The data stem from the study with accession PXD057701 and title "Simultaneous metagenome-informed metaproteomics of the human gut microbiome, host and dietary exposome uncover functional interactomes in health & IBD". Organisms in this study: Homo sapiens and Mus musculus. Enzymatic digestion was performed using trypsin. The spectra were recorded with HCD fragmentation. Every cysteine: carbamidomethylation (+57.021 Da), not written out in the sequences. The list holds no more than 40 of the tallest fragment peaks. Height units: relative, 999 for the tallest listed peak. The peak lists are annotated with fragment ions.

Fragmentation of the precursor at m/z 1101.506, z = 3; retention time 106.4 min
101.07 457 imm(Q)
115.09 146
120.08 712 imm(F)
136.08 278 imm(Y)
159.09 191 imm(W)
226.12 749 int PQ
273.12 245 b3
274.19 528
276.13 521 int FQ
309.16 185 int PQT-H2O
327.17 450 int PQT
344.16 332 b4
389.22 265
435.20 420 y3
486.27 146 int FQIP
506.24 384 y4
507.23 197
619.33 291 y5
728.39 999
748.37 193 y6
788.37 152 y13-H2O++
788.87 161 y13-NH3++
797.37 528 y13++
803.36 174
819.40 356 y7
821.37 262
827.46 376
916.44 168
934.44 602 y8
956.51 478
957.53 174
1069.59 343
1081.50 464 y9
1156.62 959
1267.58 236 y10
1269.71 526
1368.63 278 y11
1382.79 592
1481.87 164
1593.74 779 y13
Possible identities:
  GSQAYGSYCYALFQIPQTWFDAELACQK [90%]
Molecular formula: C150H212N36O45S2
Calculated monoisotopic mass: 3301.4849 Da
Matched intensity: 59%
Cleavages seen: 12 of 27
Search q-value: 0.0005
Species: Mus musculus
Precursor neutral mass: 3301.496 Da
Order taken from the database: G1-Q3, Y5-I15, P16-Q17, C26-K28
Likely interfering peptide: LSSGDDFVLLSLEVPLEDVR (2+, m/z 1102.08): 274.19 is y2, 389.22 is y3, 728.39 is y6, 821.37 is b8, 827.46 is y7, 956.51 is y8, 1069.59 is y9, 1156.62 is y10, 1269.71 is y11, 1382.79 is y12